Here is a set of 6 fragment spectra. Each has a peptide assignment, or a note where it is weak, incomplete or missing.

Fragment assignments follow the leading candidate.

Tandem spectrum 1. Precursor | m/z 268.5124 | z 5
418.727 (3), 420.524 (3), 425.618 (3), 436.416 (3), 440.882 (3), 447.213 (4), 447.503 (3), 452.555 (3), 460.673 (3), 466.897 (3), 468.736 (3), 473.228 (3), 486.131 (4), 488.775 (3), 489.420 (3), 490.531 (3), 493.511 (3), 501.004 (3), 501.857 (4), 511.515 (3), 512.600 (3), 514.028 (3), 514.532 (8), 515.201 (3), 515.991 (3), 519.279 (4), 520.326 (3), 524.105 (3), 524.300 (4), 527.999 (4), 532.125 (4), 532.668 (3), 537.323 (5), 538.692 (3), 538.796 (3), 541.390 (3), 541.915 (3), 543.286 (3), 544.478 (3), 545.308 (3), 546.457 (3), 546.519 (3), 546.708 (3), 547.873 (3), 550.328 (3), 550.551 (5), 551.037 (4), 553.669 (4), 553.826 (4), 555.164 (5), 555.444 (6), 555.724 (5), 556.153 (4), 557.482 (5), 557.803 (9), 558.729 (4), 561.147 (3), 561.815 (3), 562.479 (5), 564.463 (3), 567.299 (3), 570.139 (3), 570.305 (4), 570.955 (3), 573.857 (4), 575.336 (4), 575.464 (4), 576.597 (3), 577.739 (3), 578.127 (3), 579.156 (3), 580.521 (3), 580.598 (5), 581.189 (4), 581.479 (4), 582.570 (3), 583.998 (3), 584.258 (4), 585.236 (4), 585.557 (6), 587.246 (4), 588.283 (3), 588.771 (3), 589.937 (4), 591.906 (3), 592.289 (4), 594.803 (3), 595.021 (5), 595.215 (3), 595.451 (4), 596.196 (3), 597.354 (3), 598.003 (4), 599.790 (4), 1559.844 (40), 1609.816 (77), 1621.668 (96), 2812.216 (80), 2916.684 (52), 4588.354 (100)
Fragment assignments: no ion series assigned
Possible sequences: no reliable match

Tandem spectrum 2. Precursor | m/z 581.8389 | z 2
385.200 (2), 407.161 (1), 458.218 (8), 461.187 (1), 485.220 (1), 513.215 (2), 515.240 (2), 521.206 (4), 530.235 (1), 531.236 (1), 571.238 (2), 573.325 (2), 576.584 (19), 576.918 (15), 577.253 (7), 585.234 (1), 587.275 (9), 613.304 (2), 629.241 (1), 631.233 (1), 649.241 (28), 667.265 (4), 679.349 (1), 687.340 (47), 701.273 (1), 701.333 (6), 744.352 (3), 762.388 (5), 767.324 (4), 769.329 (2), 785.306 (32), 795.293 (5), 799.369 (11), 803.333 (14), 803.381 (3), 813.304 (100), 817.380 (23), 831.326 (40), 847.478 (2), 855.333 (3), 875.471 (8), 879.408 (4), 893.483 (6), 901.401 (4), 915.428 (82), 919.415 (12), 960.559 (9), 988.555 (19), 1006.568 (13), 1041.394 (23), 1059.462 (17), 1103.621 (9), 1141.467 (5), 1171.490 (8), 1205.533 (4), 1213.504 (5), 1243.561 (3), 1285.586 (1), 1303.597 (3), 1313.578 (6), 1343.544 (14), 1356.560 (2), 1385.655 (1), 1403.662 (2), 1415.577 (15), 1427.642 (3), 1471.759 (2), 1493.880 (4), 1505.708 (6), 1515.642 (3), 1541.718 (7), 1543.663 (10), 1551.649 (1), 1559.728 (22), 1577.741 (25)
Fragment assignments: {"y7": 893.483, "y8": 1006.568, "b6": 762.388, "b7": 875.471, "b8": 988.555, "a7": 847.478, "a8": 960.559, "precursor-NH3++": 573.325}
Possible sequences: {"RLSYNQILR": "moderate, 80%"}

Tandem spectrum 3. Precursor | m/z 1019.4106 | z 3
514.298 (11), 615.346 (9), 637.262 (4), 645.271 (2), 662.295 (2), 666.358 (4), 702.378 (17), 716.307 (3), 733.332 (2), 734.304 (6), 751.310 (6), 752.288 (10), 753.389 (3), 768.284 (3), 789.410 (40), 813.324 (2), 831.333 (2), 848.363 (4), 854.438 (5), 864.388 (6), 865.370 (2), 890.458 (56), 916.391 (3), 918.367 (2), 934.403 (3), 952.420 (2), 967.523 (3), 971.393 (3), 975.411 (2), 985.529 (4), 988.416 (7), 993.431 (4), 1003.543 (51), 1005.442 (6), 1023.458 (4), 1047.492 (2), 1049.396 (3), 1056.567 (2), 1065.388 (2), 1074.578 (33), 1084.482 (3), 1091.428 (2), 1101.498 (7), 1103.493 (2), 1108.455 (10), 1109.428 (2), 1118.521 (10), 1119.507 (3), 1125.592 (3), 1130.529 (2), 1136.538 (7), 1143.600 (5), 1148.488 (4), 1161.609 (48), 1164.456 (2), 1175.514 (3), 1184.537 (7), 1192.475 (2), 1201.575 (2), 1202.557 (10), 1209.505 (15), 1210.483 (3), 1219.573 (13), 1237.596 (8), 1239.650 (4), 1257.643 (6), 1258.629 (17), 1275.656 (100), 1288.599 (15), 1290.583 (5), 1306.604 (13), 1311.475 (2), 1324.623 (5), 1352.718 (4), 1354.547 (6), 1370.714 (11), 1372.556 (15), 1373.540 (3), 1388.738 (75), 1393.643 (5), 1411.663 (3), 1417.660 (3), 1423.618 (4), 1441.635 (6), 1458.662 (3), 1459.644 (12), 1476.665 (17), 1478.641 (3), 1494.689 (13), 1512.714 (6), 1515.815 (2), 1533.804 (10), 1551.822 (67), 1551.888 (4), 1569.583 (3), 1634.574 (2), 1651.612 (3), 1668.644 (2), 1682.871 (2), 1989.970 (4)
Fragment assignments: {"y5": 637.262, "y6": 751.310, "y7": 864.388, "y8": 993.431, "y9": 1108.455, "y10": 1209.505, "y11": 1372.556, "y14++": 865.370, "y8-H2O": 975.411, "y9-NH3": 1091.428, "y10-NH3": 1192.475, "y11-H2O": 1354.547}
Possible sequences: {"MMNQPM[Oxidation]STM[Oxidation]NEEEVYTDEINSEDMR": "very weak, 30%", "M[Oxidation]MNQPMSTM[Oxidation]NEEEVYTDEINSEDMR": "very weak, 15%", "MM[Oxidation]NQPMSTM[Oxidation]NEEEVYTDEINSEDMR": "very weak, 15%", "M[Oxidation]MNQPM[Oxidation]STMNEEEVYTDEINSEDMR": "very weak, 10%"}
Same sequence; the site is what is uncertain.

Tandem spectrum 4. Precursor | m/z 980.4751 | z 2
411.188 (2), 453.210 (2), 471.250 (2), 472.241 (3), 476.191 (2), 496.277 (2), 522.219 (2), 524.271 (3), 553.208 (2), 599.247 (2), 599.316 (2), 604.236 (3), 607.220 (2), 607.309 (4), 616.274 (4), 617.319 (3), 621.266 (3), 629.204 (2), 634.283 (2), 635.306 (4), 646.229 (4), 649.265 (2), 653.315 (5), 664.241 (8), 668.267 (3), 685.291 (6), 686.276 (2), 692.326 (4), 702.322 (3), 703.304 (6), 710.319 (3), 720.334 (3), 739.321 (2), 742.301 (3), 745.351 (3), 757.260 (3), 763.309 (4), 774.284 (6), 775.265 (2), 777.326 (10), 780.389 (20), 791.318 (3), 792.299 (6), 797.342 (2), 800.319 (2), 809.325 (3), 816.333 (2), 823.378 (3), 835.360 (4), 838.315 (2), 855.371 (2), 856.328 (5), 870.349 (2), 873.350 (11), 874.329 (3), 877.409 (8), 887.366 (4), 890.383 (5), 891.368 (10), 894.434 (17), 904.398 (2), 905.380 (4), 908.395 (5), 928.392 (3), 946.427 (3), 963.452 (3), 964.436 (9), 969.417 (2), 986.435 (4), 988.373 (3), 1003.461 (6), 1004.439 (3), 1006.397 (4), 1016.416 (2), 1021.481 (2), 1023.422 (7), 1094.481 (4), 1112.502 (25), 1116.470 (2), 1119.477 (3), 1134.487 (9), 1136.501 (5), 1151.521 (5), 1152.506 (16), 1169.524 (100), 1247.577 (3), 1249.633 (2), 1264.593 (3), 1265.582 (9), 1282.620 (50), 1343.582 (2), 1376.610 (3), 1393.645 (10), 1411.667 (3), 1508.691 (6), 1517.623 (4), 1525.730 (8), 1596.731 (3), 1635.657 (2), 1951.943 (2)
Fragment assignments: no ion series assigned
Possible sequences: not identified

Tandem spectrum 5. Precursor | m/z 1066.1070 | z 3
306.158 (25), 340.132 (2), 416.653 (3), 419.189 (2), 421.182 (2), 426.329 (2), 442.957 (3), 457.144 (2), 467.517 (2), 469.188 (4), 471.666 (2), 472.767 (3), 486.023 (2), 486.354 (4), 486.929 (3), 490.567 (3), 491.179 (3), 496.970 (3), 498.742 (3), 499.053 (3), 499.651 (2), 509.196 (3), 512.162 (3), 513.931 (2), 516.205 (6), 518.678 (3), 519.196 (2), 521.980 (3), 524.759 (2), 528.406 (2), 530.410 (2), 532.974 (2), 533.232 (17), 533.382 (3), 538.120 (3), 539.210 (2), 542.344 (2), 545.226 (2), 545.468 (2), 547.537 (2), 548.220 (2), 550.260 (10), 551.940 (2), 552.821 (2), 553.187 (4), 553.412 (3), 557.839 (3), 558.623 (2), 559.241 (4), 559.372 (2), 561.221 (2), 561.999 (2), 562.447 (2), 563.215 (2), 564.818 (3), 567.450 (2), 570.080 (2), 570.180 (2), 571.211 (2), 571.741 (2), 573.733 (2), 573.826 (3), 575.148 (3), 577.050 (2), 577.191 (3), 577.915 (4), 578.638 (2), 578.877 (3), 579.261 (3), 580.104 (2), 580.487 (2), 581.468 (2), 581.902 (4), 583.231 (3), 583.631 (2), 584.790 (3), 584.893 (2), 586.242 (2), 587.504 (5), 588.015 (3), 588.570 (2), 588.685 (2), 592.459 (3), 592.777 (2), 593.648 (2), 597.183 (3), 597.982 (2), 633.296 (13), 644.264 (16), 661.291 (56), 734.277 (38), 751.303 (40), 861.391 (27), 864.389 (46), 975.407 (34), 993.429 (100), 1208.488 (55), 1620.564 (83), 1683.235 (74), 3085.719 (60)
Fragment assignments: {"y2": 306.158, "y3": 421.182, "y6": 751.303, "y7": 864.389, "y8": 993.429, "b3": 419.189, "b4": 533.232, "b5": 661.291, "y6-NH3": 734.277, "b4-NH3": 516.205, "b5-NH3": 644.264, "a5": 633.296}
Possible sequences: {"RMMNQPMSTM[Oxidation]NEEEVYTDEINSEDMR": "moderate, 65%", "RMMNQPM[Oxidation]STMNEEEVYTDEINSEDMR": "very weak, 25%"}
Same sequence; the site is what is uncertain.
From protein: Exosporium cysteine rich protein (CdeC, Q18AS2)

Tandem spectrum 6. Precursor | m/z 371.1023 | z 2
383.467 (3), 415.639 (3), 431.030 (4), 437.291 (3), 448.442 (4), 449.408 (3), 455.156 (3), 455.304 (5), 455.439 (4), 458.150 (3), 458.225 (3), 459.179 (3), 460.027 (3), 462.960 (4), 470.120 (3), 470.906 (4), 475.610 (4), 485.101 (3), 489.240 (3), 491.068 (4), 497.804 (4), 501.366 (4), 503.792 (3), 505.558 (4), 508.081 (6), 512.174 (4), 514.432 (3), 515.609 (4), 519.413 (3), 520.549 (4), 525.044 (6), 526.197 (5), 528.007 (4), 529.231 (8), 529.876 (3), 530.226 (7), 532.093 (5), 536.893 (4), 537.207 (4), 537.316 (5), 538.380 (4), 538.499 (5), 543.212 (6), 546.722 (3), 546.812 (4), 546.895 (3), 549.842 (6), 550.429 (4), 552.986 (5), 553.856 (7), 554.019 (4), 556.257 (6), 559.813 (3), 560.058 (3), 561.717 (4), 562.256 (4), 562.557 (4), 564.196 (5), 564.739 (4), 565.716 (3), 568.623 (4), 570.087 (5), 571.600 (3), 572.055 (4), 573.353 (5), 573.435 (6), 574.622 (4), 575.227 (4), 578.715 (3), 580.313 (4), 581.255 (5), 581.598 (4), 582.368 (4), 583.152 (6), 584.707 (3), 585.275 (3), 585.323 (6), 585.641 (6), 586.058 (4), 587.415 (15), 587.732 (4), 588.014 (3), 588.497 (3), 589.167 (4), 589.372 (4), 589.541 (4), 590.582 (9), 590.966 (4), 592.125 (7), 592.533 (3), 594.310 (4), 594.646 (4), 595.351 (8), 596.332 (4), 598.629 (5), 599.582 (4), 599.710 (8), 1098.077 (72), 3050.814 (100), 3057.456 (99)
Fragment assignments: no ion series assigned
Possible sequences: none found

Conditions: The sample was taken from Clostridioides difficile 630. Bead-beating lysis, reduction/alkylation, Lys-C/trypsin digestion, C18 desalting, ZIC-HILIC fractionation into 10 fractions; nanoLC C18 (120 min gradient) on Apex Ultra 7 T FT-ICR, data-dependent MS/MS; 15N metabolic labelling of vegetative cells. Proteins were proteolysed with trypsin.